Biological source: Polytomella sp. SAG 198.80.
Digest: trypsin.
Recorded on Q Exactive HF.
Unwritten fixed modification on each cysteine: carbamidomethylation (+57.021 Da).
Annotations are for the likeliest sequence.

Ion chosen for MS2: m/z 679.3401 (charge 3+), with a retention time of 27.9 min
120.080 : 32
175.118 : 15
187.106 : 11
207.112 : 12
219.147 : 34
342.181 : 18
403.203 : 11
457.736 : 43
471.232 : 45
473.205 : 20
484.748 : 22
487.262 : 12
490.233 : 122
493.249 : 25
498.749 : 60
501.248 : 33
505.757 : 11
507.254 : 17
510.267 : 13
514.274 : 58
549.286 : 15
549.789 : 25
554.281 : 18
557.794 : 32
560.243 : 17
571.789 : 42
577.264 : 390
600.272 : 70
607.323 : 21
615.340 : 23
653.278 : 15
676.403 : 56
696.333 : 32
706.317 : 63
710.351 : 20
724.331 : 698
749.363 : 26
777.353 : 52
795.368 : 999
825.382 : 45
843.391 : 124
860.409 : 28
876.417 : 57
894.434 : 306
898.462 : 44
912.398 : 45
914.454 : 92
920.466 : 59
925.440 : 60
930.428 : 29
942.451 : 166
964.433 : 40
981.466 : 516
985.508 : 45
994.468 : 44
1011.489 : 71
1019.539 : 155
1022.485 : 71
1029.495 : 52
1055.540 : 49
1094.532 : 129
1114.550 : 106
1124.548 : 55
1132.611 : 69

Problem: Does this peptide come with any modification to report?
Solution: The answer is no.

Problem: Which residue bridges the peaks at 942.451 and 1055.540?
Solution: The gap equals 113.089 and corresponds to leucine or isoleucine (L/I), which has a residue mass of 113.084.

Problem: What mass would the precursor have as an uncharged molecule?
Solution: 2034.998 Da, where the mass equals 3 times (m/z − 1.00728).

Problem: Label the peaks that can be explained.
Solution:
m/z 175.118: y1+
m/z 403.203: y3+
m/z 490.233: y4+
m/z 577.264: y5+
m/z 724.331: y6+
m/z 795.368: y7+
m/z 894.434: y8+
m/z 981.466: y9+
m/z 600.272: b5+
m/z 843.391: b7+
m/z 942.451: b8+
m/z 1055.540: b9+
m/z 571.789: b10++
m/z 473.205: y4-NH3+
m/z 560.243: y5-NH3+
m/z 706.317: y6-H2O+
m/z 777.353: y7-H2O+
m/z 876.417: y8-H2O+
m/z 964.433: y9-NH3+
m/z 710.351: b6-H2O+
m/z 825.382: b7-H2O+
m/z 925.440: b8-NH3+
m/z 219.147: a2+
m/z 187.106: SV internal
m/z 120.080: imm. F

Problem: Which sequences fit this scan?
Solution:
1. FVDHTKDVLSVAFSSNNR, probability 99%

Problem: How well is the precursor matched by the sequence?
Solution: The theoretical value, m/z 679.3447, yields a relative error of -6.8 ppm.

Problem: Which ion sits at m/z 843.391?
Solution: That's b7+ at m/z 843.391, in other words the first 7 residues (FVDHTKD), charge 1+.